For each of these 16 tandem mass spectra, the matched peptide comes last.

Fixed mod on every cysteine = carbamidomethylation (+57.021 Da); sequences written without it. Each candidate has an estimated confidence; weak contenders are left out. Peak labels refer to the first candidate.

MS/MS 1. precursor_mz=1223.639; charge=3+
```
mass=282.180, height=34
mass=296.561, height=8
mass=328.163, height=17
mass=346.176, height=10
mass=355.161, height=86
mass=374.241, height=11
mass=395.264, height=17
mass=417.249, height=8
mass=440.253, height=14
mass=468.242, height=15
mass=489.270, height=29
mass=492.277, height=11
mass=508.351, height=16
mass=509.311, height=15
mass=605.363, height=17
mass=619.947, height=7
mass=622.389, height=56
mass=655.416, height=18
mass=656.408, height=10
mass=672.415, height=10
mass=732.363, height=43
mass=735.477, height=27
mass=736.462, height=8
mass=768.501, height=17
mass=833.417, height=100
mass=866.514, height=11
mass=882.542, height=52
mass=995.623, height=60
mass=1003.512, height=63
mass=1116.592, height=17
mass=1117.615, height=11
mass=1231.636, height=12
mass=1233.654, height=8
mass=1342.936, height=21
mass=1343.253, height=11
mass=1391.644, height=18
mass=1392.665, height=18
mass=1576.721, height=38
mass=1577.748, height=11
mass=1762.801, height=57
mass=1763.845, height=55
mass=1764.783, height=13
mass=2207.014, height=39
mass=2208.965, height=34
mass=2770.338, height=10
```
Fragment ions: 374.241 y3 | 489.270 y4 | 732.363 y6 | 833.417 y7 | 1003.512 y9 | 1116.592 y10 | 1231.636 y11 | 1391.644 y12 | 1576.721 y14 | 1762.801 y16 | 2207.014 y20 | 509.311 b5 | 622.389 b6 | 735.477 b7 | 882.542 b8 | 995.623 b9 | 2770.338 y26-NH3 | 492.277 b5-NH3 | 605.363 b6-NH3 | 282.180 internal PIA | 328.163 internal PTF-H2O | 346.176 internal PTF | 355.161 internal PAAD | 395.264 internal LPIA | 468.242 internal PAADI | 508.351 internal PIALI | 655.416 internal PIALIF
Hits:
* NLPIALIFLPAADIPTFVGEGQCDLGITGWDQVK [90%]

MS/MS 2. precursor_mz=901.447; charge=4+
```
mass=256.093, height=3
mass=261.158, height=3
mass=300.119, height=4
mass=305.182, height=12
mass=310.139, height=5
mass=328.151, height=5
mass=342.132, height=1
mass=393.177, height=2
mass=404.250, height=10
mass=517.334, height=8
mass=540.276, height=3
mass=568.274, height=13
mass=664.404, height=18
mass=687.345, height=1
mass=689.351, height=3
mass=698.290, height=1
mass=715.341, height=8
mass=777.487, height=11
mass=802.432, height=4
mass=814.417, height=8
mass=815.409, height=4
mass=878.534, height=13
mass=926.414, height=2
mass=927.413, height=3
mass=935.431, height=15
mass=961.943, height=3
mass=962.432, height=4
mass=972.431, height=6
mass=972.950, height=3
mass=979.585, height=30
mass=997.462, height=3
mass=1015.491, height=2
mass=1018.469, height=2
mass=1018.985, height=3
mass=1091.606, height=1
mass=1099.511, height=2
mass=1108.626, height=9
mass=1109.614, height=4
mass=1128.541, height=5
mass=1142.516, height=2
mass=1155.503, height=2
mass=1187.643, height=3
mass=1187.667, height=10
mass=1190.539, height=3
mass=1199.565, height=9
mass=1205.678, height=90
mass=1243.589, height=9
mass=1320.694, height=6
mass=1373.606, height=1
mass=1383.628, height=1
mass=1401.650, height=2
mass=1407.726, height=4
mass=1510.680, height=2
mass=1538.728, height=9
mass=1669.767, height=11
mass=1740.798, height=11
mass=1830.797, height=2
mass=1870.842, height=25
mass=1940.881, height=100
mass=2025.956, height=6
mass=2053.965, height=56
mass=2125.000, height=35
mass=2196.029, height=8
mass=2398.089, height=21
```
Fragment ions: 305.182 y3 | 404.250 y4 | 517.334 y5 | 664.404 y6 | 777.487 y7 | 878.534 y8 | 979.585 y9 | 1108.626 y10 | 1205.678 y11 | 1320.694 y12 | 1407.726 y13 | 568.274 b5 | 715.341 b6 | 814.417 b7 | 1015.491 b9 | 1243.589 b11 | 1401.650 b13 | 1538.728 b14 | 1669.767 b15 | 1740.798 b16 | 935.431 b17 2+ | 1940.881 b18 | 2053.965 b19 | 2125.000 b20 | 2196.029 b21 | 2398.089 b23 | 1199.565 b23 2+ | 1091.606 y10-NH3 | 1187.667 y11-H2O | 300.119 b3-H2O | 997.462 b9-H2O | 926.414 b17-H2O 2+ | 961.943 b18-H2O 2+ | 962.432 b18-NH3 2+ | 1018.469 b19-H2O 2+ | 1018.985 b19-NH3 2+ | 1190.539 b23-H2O 2+ | 540.276 a5 | 687.345 a6 | 261.158 internal LF | 310.139 internal PET-H2O | 328.151 internal PET | 342.132 internal DPE | 689.351 internal PETTLF
Hits:
* DTTLHFVSNIDGTHMAEALAASDPETTLFLVASK [99%]

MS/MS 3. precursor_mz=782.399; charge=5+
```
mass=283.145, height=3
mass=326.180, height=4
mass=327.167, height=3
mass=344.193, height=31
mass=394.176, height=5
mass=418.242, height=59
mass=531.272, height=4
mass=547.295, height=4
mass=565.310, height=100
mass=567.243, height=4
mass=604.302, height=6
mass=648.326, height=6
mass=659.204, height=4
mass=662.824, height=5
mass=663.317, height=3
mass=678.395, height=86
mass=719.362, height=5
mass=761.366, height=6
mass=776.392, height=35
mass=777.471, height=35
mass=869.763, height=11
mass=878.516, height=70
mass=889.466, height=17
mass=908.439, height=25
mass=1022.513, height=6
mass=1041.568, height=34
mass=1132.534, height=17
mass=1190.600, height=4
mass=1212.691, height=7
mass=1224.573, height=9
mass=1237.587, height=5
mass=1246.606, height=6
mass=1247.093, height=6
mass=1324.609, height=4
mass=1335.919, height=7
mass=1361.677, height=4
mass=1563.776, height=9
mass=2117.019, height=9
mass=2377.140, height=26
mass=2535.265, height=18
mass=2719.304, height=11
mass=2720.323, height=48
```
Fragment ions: 418.242 y4 | 565.310 y5 | 678.395 y6 | 777.471 y7 | 878.516 y8 | 1041.568 y9 | 344.193 b3 | 604.302 b5 | 1237.587 b11 | 1324.609 b12 | 662.824 b12 2+ | 2535.265 b23 | 2720.323 b25 | 547.295 y5-H2O | 326.180 b3-H2O | 327.167 b3-NH3 | 2117.019 b19-H2O
Hits:
* TKNPYPNVDAHSGVLLQHYGLTEANFYTVLFGVSR [90%]
Taxon: Verticillium dahliae

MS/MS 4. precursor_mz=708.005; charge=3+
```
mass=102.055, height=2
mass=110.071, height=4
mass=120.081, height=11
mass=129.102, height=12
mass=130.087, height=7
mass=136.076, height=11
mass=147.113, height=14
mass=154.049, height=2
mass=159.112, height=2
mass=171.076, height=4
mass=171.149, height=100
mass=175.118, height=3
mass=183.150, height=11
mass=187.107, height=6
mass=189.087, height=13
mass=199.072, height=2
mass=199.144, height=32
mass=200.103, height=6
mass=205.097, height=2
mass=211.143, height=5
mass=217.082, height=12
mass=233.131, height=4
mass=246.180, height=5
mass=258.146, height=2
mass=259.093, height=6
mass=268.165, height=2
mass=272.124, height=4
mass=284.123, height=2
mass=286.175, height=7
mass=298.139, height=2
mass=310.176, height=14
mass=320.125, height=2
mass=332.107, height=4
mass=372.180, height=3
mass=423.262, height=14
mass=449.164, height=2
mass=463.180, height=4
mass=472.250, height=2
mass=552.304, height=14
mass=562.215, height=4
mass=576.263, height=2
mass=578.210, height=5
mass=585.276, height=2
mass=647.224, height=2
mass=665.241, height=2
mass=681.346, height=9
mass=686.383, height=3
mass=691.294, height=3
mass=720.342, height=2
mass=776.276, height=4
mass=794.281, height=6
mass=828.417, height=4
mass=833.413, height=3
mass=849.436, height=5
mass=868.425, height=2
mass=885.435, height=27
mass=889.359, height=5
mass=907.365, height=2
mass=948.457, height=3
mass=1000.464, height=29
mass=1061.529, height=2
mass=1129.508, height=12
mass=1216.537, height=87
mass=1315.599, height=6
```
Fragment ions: 147.113 y1 | 246.180 y2 | 720.342 y6 | 833.413 y7 | 948.457 y8 | 1061.529 y9 | 129.102 y1-H2O | 130.087 y1-NH3 | 102.055 immonium E | 110.071 immonium H | 120.081 immonium F
Hits:
* SGTPLFSSHM[+15.9949]IDLSEEEVK [85%]
Taxon: Verticillium dahliae

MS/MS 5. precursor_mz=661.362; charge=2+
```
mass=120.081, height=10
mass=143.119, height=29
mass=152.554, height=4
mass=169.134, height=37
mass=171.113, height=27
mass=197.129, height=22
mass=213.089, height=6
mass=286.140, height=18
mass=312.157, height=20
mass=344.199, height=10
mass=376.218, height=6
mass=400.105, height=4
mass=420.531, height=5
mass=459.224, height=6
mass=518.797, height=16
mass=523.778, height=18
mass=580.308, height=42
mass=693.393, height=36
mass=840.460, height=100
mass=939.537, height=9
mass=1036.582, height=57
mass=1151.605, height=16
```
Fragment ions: 376.218 y4 | 580.308 y6 | 693.393 y7 | 840.460 y8 | 939.537 y9 | 1036.582 y10 | 518.797 y10 2+ | 1151.605 y11 | 171.113 b2 | 286.140 b3 | 143.119 a2 | 169.134 internal PV-CO | 197.129 internal PV | 213.089 internal DP | 312.157 internal DPV | 344.199 internal PVF | 459.224 internal DPVF | 120.081 immonium F
Hits:
* VADPVFIGFSAAK [99%]
Taxon: Verticillium dahliae

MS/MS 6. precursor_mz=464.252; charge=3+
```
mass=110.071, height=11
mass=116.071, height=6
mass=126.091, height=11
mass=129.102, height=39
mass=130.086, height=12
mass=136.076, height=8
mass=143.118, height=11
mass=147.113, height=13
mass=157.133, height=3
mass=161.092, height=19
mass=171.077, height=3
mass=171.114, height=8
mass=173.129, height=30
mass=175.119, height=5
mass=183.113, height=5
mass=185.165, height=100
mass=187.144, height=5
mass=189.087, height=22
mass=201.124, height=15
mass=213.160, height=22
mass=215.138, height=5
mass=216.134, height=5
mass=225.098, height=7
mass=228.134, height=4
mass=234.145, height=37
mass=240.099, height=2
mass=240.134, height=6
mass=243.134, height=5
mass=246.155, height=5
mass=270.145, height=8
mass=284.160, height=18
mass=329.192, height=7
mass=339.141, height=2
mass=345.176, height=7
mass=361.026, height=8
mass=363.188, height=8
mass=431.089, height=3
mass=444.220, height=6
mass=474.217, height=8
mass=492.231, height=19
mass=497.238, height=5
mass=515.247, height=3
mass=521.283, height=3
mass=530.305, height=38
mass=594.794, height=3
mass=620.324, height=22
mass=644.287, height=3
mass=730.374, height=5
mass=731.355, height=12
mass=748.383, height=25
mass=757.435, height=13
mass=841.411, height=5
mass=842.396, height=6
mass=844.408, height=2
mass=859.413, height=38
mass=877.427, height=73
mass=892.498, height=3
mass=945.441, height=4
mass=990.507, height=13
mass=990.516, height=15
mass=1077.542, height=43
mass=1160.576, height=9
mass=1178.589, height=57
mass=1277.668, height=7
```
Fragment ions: 147.113 y1 | 234.145 y2 | 363.188 y3 | 492.231 y4 | 620.324 y5 | 748.383 y6 | 877.427 y7 | 990.507 y8 | 1077.542 y9 | 1178.589 y10 | 1277.668 y11 | 213.160 b2 | 129.102 y1-H2O | 130.086 y1-NH3 | 216.134 y2-H2O | 345.176 y3-H2O | 474.217 y4-H2O | 730.374 y6-H2O | 731.355 y6-NH3 | 859.413 y7-H2O | 1160.576 y10-H2O | 185.165 a2 | 161.092 internal TS-CO | 171.077 internal TS-H2O | 173.129 internal VT-CO | 183.113 internal VT-H2O | 189.087 internal TS | 201.124 internal VT | 215.138 internal IE-CO | 243.134 internal IE | 515.247 internal EQKE
Hits:
* IVTSIEQKEESK [99%]
Taxon: Verticillium dahliae

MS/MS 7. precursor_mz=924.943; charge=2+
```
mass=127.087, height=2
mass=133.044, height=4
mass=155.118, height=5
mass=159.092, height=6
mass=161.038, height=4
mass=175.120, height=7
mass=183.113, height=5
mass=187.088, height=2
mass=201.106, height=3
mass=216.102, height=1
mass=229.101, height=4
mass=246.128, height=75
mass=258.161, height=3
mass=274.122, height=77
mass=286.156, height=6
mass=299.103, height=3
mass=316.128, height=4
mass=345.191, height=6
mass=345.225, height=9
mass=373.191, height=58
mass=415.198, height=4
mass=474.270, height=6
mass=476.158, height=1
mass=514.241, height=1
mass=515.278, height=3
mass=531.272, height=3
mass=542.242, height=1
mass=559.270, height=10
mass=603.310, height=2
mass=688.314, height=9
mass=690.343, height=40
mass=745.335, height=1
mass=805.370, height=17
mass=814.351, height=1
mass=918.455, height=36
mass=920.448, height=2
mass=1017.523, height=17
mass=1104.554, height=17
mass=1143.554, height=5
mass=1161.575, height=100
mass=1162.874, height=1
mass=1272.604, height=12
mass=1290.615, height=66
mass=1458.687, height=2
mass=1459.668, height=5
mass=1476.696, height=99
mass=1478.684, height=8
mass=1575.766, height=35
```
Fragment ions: 175.120 y1 | 345.225 y3 | 474.270 y4 | 603.310 y5 | 690.343 y6 | 805.370 y7 | 918.455 y8 | 1017.523 y9 | 1104.554 y10 | 1161.575 y11 | 1290.615 y12 | 1476.696 y13 | 1575.766 y14 | 274.122 b2 | 373.191 b3 | 559.270 b4 | 688.314 b5 | 745.335 b6 | 1272.604 y12-H2O | 1458.687 y13-H2O | 1459.668 y13-NH3 | 814.351 b7-H2O | 133.044 a1 | 246.128 a2 | 531.272 a4 | 258.161 internal VW-CO | 286.156 internal VW | 316.128 internal WE | 415.198 internal VWE | 159.092 immonium W
Hits:
* CLVWEGSVLDSEEGIR [99%]
Taxon: Verticillium dahliae

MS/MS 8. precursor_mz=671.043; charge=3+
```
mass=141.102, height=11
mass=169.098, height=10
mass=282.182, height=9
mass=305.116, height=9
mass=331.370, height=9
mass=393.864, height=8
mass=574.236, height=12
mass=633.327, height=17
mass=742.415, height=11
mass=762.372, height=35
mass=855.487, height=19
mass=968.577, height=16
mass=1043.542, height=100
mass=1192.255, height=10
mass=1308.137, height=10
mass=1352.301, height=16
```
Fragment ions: 633.327 y6 | 762.372 y7 | 1043.542 y10 | 742.415 b7 | 855.487 b8 | 968.577 b9 | 141.102 internal PA-CO | 169.098 internal PA | 282.182 internal IPA
Hits:
* KISAVQDIIPALEASTQAR [90%]

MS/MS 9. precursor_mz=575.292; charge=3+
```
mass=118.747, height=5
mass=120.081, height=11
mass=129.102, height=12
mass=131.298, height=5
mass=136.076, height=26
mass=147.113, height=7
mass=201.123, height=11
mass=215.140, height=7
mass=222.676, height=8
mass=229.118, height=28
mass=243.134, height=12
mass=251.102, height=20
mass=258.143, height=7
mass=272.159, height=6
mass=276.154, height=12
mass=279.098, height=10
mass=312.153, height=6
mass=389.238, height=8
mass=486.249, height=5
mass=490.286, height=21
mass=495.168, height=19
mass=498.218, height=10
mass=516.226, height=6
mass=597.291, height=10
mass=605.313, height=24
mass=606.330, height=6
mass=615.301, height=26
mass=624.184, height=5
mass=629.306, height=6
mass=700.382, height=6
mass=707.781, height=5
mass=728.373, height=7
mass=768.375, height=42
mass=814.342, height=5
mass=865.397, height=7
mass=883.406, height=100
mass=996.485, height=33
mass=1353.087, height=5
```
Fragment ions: 147.113 y1 | 276.154 y2 | 389.238 y3 | 490.286 y4 | 605.313 y5 | 768.375 y6 | 883.406 y7 | 996.485 y8 | 615.301 b6 | 728.373 b7 | 129.102 y1-H2O | 258.143 y2-H2O | 865.397 y7-H2O | 597.291 b6-H2O | 700.382 a7 | 201.123 internal DL-CO | 215.140 internal TL | 229.118 internal DL | 243.134 internal LE | 251.102 internal DY-CO | 272.159 internal TGI | 279.098 internal DY | 495.168 internal DYDT | 136.076 immonium Y
Hits:
* VDLETGIIDYDTLEK [99%]
Taxon: Verticillium dahliae

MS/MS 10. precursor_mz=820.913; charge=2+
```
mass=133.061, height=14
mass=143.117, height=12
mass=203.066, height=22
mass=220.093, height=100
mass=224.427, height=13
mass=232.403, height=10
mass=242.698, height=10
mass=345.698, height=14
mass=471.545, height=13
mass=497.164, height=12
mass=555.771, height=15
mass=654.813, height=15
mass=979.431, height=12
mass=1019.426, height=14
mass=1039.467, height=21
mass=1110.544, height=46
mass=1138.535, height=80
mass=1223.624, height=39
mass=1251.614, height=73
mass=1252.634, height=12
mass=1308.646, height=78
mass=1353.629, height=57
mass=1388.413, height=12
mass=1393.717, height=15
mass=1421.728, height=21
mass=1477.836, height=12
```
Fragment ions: 133.061 y1 | 220.093 y2 | 1039.467 b11 | 1138.535 b12 | 1251.614 b13 | 1308.646 b14 | 1421.728 b15 | 203.066 y2-NH3 | 1223.624 y12-NH3 | 1110.544 a12
Hits:
* TGNAGPRPACGVIGISN [90%]
Taxon: Verticillium dahliae

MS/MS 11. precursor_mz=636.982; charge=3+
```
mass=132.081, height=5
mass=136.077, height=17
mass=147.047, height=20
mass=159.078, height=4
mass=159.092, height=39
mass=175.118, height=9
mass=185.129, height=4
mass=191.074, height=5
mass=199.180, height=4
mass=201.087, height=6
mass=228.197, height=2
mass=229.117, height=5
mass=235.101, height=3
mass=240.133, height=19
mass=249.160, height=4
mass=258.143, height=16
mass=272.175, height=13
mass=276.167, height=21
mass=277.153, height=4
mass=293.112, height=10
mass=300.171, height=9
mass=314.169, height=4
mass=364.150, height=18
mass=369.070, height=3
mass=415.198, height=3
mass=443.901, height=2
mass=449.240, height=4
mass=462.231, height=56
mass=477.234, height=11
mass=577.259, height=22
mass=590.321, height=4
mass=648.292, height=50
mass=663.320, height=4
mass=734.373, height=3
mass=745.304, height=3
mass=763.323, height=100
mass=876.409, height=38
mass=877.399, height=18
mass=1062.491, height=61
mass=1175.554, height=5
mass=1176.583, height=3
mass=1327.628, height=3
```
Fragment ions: 175.118 y1 | 276.167 y2 | 462.231 y4 | 577.259 y5 | 648.292 y6 | 763.323 y7 | 876.409 y8 | 1062.491 y9 | 1175.554 y10 | 258.143 b3 | 734.373 b7 | 745.304 y7-H2O | 240.133 b3-H2O | 185.129 internal IA | 201.087 internal AE | 229.117 internal ID | 249.160 internal YI-CO | 272.175 internal IW-CO | 277.153 internal YI | 293.112 internal EY | 300.171 internal IW | 314.169 internal IAE | 364.150 internal AEY | 415.198 internal WID | 477.234 internal IAEY | 136.077 immonium Y | 159.092 immonium W
Hits:
* GSIIAEYIWIDADGETR [99%]

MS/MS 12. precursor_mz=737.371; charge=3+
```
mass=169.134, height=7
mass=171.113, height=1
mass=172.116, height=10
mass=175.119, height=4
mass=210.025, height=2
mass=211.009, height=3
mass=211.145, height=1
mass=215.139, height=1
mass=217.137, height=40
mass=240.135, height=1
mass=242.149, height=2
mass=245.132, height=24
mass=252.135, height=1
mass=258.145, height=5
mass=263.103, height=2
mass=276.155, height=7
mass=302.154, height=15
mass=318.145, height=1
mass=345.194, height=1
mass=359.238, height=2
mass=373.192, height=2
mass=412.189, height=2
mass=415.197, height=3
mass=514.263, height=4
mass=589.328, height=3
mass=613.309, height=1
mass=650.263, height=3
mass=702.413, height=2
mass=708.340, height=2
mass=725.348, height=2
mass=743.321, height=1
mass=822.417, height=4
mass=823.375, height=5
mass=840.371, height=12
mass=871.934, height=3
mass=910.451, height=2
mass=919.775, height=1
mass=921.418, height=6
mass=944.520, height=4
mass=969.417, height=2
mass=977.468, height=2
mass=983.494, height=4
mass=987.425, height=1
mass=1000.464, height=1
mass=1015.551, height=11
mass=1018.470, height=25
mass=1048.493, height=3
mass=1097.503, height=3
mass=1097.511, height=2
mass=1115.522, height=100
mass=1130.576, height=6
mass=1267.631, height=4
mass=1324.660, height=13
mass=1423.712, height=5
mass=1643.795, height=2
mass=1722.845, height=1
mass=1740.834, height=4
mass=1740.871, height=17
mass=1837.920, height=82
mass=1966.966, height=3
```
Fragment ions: 175.119 y1 | 359.238 y3 | 589.328 y5 | 702.413 y6 | 944.520 y9 | 1015.551 y10 | 1130.576 y11 | 1267.631 y12 | 1324.660 y13 | 1423.712 y14 | 1643.795 y16 | 822.417 y16 2+ | 1740.871 y17 | 1837.920 y18 | 983.494 y20 2+ | 245.132 b2 | 302.154 b3 | 373.192 b4 | 1722.845 b18 | 910.451 y18-H2O 2+ | 217.137 a2 | 345.194 a4 | 171.113 internal IG | 215.139 internal LT | 242.149 internal QL | 252.135 internal PPG | 318.145 internal PGY | 415.197 internal PPGY | 514.263 internal PPGYV
Hits:
* MIGAPPGYVGHDAGGQLTEALR [99%]
Taxon: Verticillium dahliae

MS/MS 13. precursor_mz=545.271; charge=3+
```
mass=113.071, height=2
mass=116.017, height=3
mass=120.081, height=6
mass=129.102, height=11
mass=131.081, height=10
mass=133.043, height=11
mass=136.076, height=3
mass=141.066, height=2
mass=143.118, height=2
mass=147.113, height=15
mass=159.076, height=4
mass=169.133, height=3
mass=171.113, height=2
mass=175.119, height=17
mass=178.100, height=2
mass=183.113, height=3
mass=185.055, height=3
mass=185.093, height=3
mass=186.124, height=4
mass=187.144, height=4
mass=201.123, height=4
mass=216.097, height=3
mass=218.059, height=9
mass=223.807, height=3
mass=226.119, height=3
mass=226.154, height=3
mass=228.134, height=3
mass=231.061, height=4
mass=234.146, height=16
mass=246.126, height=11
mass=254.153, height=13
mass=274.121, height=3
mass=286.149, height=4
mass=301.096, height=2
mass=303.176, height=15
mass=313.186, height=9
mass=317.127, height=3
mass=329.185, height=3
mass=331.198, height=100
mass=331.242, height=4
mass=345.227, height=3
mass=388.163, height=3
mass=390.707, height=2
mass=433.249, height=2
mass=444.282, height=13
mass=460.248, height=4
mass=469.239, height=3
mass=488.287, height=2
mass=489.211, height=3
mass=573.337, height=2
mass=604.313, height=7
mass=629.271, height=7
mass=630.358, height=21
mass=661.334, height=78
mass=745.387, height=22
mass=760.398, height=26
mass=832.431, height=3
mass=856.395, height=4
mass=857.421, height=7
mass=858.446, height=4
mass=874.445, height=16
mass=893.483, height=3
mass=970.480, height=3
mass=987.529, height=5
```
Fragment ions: 147.113 y1 | 234.146 y2 | 331.198 y3 | 444.282 y4 | 604.313 y5 | 661.334 y6 | 760.398 y7 | 874.445 y8 | 987.529 y9 | 159.076 b2 | 329.185 b4 | 129.102 y1-H2O | 313.186 y3-H2O | 857.421 y8-NH3 | 141.066 b2-H2O | 254.153 b3-H2O | 469.239 b6-H2O | 629.271 b7-H2O | 856.395 b9-H2O | 131.081 a2 | 143.118 internal LG-CO | 171.113 internal LG | 185.093 internal PS | 216.097 internal GGT | 218.059 internal GC | 228.134 internal LN | 246.126 internal CL-CO | 274.121 internal CL | 317.127 internal VGC | 388.163 internal CLN | 489.211 internal TCLN | 133.043 immonium C(cam)
Hits:
* GTLGGTCLNVGCIPSK [99%]
Taxon: Verticillium dahliae

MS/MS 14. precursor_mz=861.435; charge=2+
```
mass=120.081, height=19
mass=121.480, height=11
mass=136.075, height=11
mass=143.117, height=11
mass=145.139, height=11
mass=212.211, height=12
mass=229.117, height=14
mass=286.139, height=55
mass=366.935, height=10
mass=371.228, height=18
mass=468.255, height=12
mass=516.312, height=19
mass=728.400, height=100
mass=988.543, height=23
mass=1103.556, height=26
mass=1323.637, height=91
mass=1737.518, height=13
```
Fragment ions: 516.312 y4 | 728.400 y6 | 988.543 y8 | 1103.556 y9 | 1323.637 y11 | 229.117 b2 | 286.139 b3 | 120.081 immonium F | 136.075 immonium Y
Hits:
* VEGIGYDFIPDVLER [90%]
Taxon: Verticillium dahliae

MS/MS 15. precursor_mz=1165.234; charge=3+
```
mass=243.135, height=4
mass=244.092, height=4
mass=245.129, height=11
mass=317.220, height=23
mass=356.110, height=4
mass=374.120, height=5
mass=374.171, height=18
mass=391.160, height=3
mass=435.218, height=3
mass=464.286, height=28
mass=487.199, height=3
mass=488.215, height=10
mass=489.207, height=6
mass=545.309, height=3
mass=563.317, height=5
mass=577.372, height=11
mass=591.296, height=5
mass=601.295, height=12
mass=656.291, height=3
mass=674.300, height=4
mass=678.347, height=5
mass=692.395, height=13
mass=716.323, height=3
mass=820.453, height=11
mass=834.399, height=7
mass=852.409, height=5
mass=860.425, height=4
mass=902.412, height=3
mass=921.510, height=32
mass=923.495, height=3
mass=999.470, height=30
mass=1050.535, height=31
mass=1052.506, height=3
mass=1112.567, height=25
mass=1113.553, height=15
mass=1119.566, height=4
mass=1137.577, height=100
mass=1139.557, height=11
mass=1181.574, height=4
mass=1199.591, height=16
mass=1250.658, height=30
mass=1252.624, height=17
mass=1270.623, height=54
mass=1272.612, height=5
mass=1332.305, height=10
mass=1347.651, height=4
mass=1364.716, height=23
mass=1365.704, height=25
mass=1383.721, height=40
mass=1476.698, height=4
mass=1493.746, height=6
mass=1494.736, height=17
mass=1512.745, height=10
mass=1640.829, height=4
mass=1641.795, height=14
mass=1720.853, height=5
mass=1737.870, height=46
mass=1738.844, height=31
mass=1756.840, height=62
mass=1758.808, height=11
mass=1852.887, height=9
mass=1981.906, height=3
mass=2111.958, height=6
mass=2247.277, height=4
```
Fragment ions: 317.220 y3 | 464.286 y4 | 577.372 y5 | 692.395 y6 | 820.453 y7 | 921.510 y8 | 1050.535 y9 | 1137.577 y10 | 1250.658 y11 | 1364.716 y12 | 1493.746 y13 | 1640.829 y14 | 1737.870 y15 | 1852.887 y16 | 1981.906 y17 | 563.317 b5 | 678.347 b6 | 852.409 b8 | 999.470 b9 | 1112.567 b10 | 1199.591 b11 | 1270.623 b12 | 1383.721 b13 | 1512.745 b14 | 1641.795 b15 | 1756.840 b16 | 1119.566 y10-H2O | 1476.698 y13-NH3 | 1720.853 y15-NH3 | 860.425 y15-H2O 2+ | 1139.557 y20-NH3 2+ | 545.309 b5-H2O | 834.399 b8-H2O | 1181.574 b11-H2O | 591.296 b11-H2O 2+ | 1252.624 b12-H2O | 1365.704 b13-H2O | 1494.736 b14-H2O | 1738.844 b16-H2O | 2111.958 b19-H2O | 243.135 internal IE | 244.092 internal EN | 245.129 internal PF | 356.110 internal EED-H2O | 374.120 internal EED | 374.171 internal PFE | 391.160 internal FEN | 487.199 internal IEED | 488.215 internal PFEN | 601.295 internal PFENL
Hits:
* KAYSLDSSFLSAIEEDPFENLSETQDLFVAK [99%]

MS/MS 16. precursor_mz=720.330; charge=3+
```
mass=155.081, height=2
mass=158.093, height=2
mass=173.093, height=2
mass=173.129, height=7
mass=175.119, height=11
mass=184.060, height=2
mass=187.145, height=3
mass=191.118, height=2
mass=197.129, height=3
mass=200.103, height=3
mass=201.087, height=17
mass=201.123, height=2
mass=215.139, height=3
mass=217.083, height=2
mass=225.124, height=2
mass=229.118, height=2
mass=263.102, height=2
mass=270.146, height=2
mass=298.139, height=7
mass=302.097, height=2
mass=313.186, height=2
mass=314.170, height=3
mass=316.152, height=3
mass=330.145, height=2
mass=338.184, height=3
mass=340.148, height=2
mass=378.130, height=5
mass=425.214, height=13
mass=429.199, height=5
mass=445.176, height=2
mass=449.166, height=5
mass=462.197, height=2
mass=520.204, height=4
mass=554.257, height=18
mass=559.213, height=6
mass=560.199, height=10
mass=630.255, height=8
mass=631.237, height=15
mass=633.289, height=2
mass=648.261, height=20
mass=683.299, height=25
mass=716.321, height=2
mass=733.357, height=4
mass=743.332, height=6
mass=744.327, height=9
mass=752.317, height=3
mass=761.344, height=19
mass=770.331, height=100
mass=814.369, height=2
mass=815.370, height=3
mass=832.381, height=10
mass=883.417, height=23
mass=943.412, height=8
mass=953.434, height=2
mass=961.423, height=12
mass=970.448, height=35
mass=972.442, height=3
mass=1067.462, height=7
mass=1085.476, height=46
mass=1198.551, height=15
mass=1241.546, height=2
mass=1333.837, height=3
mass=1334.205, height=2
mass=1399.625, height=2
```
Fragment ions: 175.119 y1 | 338.184 y2 | 425.214 y3 | 554.257 y4 | 683.299 y5 | 770.331 y6 | 883.417 y7 | 970.448 y8 | 1085.476 y9 | 1198.551 y10 | 200.103 b2 | 462.197 b4 | 648.261 b6 | 761.344 b7 | 832.381 b8 | 961.423 b9 | 158.093 y1-NH3 | 752.317 y6-H2O | 1067.462 y9-H2O | 330.145 b3-NH3 | 445.176 b4-NH3 | 559.213 b5-H2O | 560.199 b5-NH3 | 630.255 b6-H2O | 631.237 b6-NH3 | 743.332 b7-H2O | 744.327 b7-NH3 | 814.369 b8-H2O | 943.412 b9-H2O | 173.093 internal AE-CO | 173.129 internal SL-CO | 201.087 internal AE | 201.123 internal SL | 217.083 internal SE | 229.118 internal LD | 263.102 internal FD | 298.139 internal LDS-H2O | 302.097 internal DDA | 314.170 internal IAE | 316.152 internal LDS | 378.130 internal FDD | 429.199 internal AELD | 449.166 internal AFDD
Hits:
* QAFDDAIAELDSLSEESYR [99%]
Taxon: Verticillium dahliae

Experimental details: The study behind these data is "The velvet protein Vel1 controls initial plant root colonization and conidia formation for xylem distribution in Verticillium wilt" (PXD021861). Derived from Verticillium dahliae JR2. Peptides were generated by digestion with trypsin. Spectra were acquired on Q Exactive HF. Multiply charged fragments may be listed at their singly charged m/z, since the data were charge-deconvoluted.